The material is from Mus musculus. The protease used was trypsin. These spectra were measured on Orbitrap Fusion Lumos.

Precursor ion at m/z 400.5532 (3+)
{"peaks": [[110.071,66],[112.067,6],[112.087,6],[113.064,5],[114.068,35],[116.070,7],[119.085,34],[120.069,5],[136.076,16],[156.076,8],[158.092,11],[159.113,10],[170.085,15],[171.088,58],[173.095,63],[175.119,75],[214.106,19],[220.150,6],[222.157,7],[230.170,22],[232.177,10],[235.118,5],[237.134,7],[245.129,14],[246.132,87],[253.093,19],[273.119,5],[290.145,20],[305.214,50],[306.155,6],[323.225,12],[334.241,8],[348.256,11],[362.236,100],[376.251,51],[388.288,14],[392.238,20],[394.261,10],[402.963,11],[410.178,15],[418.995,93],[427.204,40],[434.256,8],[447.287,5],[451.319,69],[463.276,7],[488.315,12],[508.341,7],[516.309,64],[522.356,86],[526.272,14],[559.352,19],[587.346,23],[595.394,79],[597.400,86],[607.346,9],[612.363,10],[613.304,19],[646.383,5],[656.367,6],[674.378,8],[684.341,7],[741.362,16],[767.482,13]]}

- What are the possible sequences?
  [+304.2071]-GPGASVHDR
Conf.: 99%

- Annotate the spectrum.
  110.071: imm. H
112.087: imm. R-NH3
158.092: y1-NH3+
175.119: y1+
214.106: y3++
273.119: y2-NH3+
290.145: y2+
305.214: tag ion
334.241: a1+
362.236: b1+
410.178: y3-NH3+
427.204: y3+
488.315: a3+
516.309: b3+
526.272: y4+
559.352: a4+
587.346: b4+
613.304: y5+
646.383: a5+
656.367: b5-H2O+
674.378: b5+
684.341: y6+
741.362: y7+